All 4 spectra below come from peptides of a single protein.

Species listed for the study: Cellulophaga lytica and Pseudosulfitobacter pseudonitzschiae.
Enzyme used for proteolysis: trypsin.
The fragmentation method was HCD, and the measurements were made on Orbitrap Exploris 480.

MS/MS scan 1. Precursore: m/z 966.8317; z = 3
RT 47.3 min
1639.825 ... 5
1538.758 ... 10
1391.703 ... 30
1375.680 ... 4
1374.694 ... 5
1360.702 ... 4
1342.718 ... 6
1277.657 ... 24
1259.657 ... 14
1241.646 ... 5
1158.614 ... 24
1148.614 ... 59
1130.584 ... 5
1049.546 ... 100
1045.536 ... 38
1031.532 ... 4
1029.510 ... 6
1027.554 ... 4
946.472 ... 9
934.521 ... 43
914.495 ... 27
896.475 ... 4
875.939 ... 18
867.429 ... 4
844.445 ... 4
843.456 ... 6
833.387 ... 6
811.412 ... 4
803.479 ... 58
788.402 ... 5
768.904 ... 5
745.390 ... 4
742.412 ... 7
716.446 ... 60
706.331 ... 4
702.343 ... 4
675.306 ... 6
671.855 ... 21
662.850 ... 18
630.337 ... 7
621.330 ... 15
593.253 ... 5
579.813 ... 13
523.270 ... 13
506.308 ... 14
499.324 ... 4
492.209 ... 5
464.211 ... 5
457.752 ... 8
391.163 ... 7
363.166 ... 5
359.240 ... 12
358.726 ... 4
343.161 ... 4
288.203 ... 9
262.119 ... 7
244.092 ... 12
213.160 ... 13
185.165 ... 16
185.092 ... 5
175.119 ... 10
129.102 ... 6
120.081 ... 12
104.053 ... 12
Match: LVSAKNETAMLTTFNEVDMSPIFALR 0.99
Annotated peaks:
1639.825 ... 5 [y14]
1538.758 ... 10 [y13]
1391.703 ... 30 [y12]
1375.680 ... 4 [none]
1374.694 ... 5 [none]
1360.702 ... 4 [none]
1342.718 ... 6 [none]
1277.657 ... 24 [y11]
1259.657 ... 14 [b12]
1241.646 ... 5 [b12-H2O]
1158.614 ... 24 [b11]
1148.614 ... 59 [y10]
1130.584 ... 5 [none]
1049.546 ... 100 [y9]
1045.536 ... 38 [b10]
1031.532 ... 4 [y9-H2O]
1029.510 ... 6 [none]
1027.554 ... 4 [none]
946.472 ... 9 [none]
934.521 ... 43 [y8]
914.495 ... 27 [b9]
896.475 ... 4 [none]
875.939 ... 18 [b16^2]
867.429 ... 4 [b16-NH3^2]
844.445 ... 4 [none]
843.456 ... 6 [b8]
833.387 ... 6 [none]
811.412 ... 4 [b15^2]
803.479 ... 58 [y7]
788.402 ... 5 [none]
768.904 ... 5 [none]
745.390 ... 4 [b14-H2O^2]
742.412 ... 7 [b7]
716.446 ... 60 [y6]
706.331 ... 4 [none]
702.343 ... 4 [none]
675.306 ... 6 [none]
671.855 ... 21 [b13-H2O^2]
662.850 ... 18 [none]
630.337 ... 7 [b12^2]
621.330 ... 15 [b12-H2O^2]
593.253 ... 5 [none]
579.813 ... 13 [b11^2]
523.270 ... 13 [b10^2]
506.308 ... 14 [y4]
499.324 ... 4 [b5]
492.209 ... 5 [TFNE internal]
464.211 ... 5 [TTFN internal]
457.752 ... 8 [b9^2]
391.163 ... 7 [FNE internal]
363.166 ... 5 [TFN internal]
359.240 ... 12 [y3]
358.726 ... 4 [y6^2]
343.161 ... 4 [NEV internal]
288.203 ... 9 [y2]
262.119 ... 7 [FN internal]
244.092 ... 12 [NE internal]
213.160 ... 13 [b2]
185.165 ... 16 [a2]
185.092 ... 5 [SP internal]
175.119 ... 10 [y1]
129.102 ... 6 [none]
120.081 ... 12 [F immonium]
104.053 ... 12 [M immonium]

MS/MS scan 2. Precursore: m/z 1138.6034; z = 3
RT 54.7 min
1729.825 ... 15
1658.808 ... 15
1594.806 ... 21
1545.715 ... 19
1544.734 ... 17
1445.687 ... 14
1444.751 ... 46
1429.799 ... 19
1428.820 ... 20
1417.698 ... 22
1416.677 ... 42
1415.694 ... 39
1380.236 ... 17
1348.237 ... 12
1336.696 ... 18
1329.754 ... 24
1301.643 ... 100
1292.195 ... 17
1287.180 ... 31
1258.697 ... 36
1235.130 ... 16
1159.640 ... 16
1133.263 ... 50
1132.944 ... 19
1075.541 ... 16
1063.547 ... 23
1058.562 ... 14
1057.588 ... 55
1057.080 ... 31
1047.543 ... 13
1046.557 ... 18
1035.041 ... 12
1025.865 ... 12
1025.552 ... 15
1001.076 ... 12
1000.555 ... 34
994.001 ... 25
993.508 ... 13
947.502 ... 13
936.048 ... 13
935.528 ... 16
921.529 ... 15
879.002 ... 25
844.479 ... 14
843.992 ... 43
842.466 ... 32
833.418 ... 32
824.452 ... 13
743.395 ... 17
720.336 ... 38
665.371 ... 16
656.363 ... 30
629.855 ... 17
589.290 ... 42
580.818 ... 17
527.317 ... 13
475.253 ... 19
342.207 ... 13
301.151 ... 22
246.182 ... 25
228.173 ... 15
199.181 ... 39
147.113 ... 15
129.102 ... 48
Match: IIDGKESVGFLVAVKEALENPEELLMNNDVK 0.99
Annotated peaks:
1729.825 ... 15 [none]
1658.808 ... 15 [none]
1594.806 ... 21 [none]
1545.715 ... 19 [none]
1544.734 ... 17 [y13]
1445.687 ... 14 [none]
1444.751 ... 46 [none]
1429.799 ... 19 [none]
1428.820 ... 20 [b14]
1417.698 ... 22 [none]
1416.677 ... 42 [none]
1415.694 ... 39 [y12]
1380.236 ... 17 [none]
1348.237 ... 12 [none]
1336.696 ... 18 [none]
1329.754 ... 24 [b13]
1301.643 ... 100 [y11]
1292.195 ... 17 [none]
1287.180 ... 31 [none]
1258.697 ... 36 [b12]
1235.130 ... 16 [none]
1159.640 ... 16 [b11]
1133.263 ... 50 [none]
1132.944 ... 19 [prec-NH3^3]
1075.541 ... 16 [y9]
1063.547 ... 23 [none]
1058.562 ... 14 [none]
1057.588 ... 55 [b20^2+i]
1057.080 ... 31 [b20^2]
1047.543 ... 13 [none]
1046.557 ... 18 [b10]
1035.041 ... 12 [none]
1025.865 ... 12 [none]
1025.552 ... 15 [none]
1001.076 ... 12 [none]
1000.555 ... 34 [none]
994.001 ... 25 [y17^2+i]
993.508 ... 13 [y17^2]
947.502 ... 13 [none]
936.048 ... 13 [none]
935.528 ... 16 [b18^2]
921.529 ... 15 [none]
879.002 ... 25 [b17^2]
844.479 ... 14 [none]
843.992 ... 43 [none]
842.466 ... 32 [b8]
833.418 ... 32 [y7]
824.452 ... 13 [b8-H2O]
743.395 ... 17 [b7]
720.336 ... 38 [y6]
665.371 ... 16 [b13^2]
656.363 ... 30 [b6]
629.855 ... 17 [b12^2]
589.290 ... 42 [y5]
580.818 ... 17 [none]
527.317 ... 13 [b5]
475.253 ... 19 [y4]
342.207 ... 13 [b3]
301.151 ... 22 [DGK internal]
246.182 ... 25 [y2]
228.173 ... 15 [y2-H2O]
199.181 ... 39 [a2]
147.113 ... 15 [y1]
129.102 ... 48 [y1-H2O]

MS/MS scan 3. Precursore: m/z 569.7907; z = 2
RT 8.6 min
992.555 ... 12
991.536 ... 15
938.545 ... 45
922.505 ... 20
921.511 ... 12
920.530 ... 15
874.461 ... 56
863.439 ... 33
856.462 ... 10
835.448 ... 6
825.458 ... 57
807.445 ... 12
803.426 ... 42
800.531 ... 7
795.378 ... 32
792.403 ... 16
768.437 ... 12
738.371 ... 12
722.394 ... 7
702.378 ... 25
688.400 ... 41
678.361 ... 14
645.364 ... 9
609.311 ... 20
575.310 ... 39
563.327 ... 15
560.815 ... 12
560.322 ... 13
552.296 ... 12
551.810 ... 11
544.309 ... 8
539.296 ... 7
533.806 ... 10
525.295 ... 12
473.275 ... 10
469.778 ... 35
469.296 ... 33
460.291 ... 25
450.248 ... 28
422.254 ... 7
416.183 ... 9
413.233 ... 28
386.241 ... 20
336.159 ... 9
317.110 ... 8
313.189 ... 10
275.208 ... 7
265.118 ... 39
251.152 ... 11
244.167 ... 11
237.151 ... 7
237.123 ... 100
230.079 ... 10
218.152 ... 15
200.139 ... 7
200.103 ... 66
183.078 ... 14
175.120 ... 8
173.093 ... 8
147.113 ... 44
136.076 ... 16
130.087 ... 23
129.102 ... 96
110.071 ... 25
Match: TYATGTASPAAK 0.99
Annotated peaks:
992.555 ... 12 [none]
991.536 ... 15 [none]
938.545 ... 45 [none]
922.505 ... 20 [none]
921.511 ... 12 [none]
920.530 ... 15 [none]
874.461 ... 56 [y10]
863.439 ... 33 [none]
856.462 ... 10 [y10-H2O]
835.448 ... 6 [none]
825.458 ... 57 [none]
807.445 ... 12 [none]
803.426 ... 42 [y9]
800.531 ... 7 [none]
795.378 ... 32 [none]
792.403 ... 16 [none]
768.437 ... 12 [none]
738.371 ... 12 [none]
722.394 ... 7 [none]
702.378 ... 25 [y8]
688.400 ... 41 [none]
678.361 ... 14 [none]
645.364 ... 9 [y7]
609.311 ... 20 [none]
575.310 ... 39 [none]
563.327 ... 15 [none]
560.815 ... 12 [none]
560.322 ... 13 [none]
552.296 ... 12 [none]
551.810 ... 11 [none]
544.309 ... 8 [y6]
539.296 ... 7 [none]
533.806 ... 10 [none]
525.295 ... 12 [none]
473.275 ... 10 [y5]
469.778 ... 35 [none]
469.296 ... 33 [none]
460.291 ... 25 [none]
450.248 ... 28 [none]
422.254 ... 7 [none]
416.183 ... 9 [none]
413.233 ... 28 [none]
386.241 ... 20 [y4]
336.159 ... 9 [b3]
317.110 ... 8 [none]
313.189 ... 10 [none]
275.208 ... 7 [none]
265.118 ... 39 [b2]
251.152 ... 11 [none]
244.167 ... 11 [none]
237.151 ... 7 [none]
237.123 ... 100 [a2]
230.079 ... 10 [none]
218.152 ... 15 [y2]
200.139 ... 7 [y2-H2O]
200.103 ... 66 [none]
183.078 ... 14 [none]
175.120 ... 8 [none]
173.093 ... 8 [none]
147.113 ... 44 [y1]
136.076 ... 16 [Y immonium]
130.087 ... 23 [y1-NH3]
129.102 ... 96 [y1-H2O]
110.071 ... 25 [none]
Further peaks fit a co-eluting peptide: AQLHIDGGAKK (2+), giving b2 200.10, y2 275.21, b3 313.19, b4 450.25, y5 460.29, b5 563.33, b6 678.36, y7 688.40, b8 792.40, y8 825.46, b9 863.44, y9 938.55, b10 991.54

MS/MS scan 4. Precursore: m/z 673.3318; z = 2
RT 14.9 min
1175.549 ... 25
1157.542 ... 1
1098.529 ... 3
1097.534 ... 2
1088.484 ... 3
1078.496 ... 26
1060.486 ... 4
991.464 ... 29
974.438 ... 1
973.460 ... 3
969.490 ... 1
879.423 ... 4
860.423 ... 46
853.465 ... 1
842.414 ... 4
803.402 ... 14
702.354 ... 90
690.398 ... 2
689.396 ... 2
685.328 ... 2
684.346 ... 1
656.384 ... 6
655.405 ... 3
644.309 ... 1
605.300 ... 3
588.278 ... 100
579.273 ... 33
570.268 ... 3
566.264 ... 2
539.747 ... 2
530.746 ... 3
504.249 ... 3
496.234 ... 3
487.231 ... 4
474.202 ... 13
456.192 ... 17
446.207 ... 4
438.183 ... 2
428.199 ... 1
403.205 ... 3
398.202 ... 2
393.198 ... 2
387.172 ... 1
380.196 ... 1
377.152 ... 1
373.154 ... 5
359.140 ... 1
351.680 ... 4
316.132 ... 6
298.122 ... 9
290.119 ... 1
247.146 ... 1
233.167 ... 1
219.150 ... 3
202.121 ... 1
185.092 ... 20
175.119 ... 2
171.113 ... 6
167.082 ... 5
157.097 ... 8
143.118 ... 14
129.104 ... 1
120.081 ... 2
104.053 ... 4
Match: AVPSMGTPTTGGNR 0.99
Annotated peaks:
1175.549 ... 25 [y12]
1157.542 ... 1 [y12-H2O]
1098.529 ... 3 [none]
1097.534 ... 2 [none]
1088.484 ... 3 [none]
1078.496 ... 26 [y11]
1060.486 ... 4 [y11-H2O]
991.464 ... 29 [y10]
974.438 ... 1 [y10-NH3]
973.460 ... 3 [y10-H2O]
969.490 ... 1 [none]
879.423 ... 4 [none]
860.423 ... 46 [y9]
853.465 ... 1 [none]
842.414 ... 4 [b9]
803.402 ... 14 [y8]
702.354 ... 90 [y7]
690.398 ... 2 [none]
689.396 ... 2 [none]
685.328 ... 2 [y7-NH3]
684.346 ... 1 [y7-H2O]
656.384 ... 6 [none]
655.405 ... 3 [none]
644.309 ... 1 [b7]
605.300 ... 3 [y6]
588.278 ... 100 [y12^2]
579.273 ... 33 [y12-H2O^2]
570.268 ... 3 [none]
566.264 ... 2 [none]
539.747 ... 2 [y11^2]
530.746 ... 3 [y11-H2O^2]
504.249 ... 3 [y5]
496.234 ... 3 [y10^2]
487.231 ... 4 [y5-NH3]
474.202 ... 13 [PSMGT internal]
456.192 ... 17 [none]
446.207 ... 4 [none]
438.183 ... 2 [none]
428.199 ... 1 [none]
403.205 ... 3 [y4]
398.202 ... 2 [none]
393.198 ... 2 [y8-H2O^2]
387.172 ... 1 [MGTP internal]
380.196 ... 1 [none]
377.152 ... 1 [SMGT internal]
373.154 ... 5 [PSMG internal]
359.140 ... 1 [none]
351.680 ... 4 [y7^2]
316.132 ... 6 [PSM internal]
298.122 ... 9 [PSM-H2O internal]
290.119 ... 1 [MGT internal]
247.146 ... 1 [none]
233.167 ... 1 [none]
219.150 ... 3 [none]
202.121 ... 1 [none]
185.092 ... 20 [PS internal]
175.119 ... 2 [y1]
171.113 ... 6 [b2]
167.082 ... 5 [PS-H2O internal]
157.097 ... 8 [PS-CO internal]
143.118 ... 14 [a2]
129.104 ... 1 [none]
120.081 ... 2 [none]
104.053 ... 4 [M immonium]

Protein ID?
Dihydrolipoyllysine-residue succinyltransferase component of 2-oxoglutarate dehydrogenase complex (Celly_1821, F0RC10, Cellulophaga lytica).

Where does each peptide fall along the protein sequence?
TYATGTASPAAK (113-124), AVPSMGTPTTGGNR (154-167), LVSAKNETAMLTTFNEVDMSPIFALR (185-210), IIDGKESVGFLVAVKEALENPEELLMNNDVK (371-401).

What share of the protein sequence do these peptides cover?
Covered: 83 of 406 residues = 20%.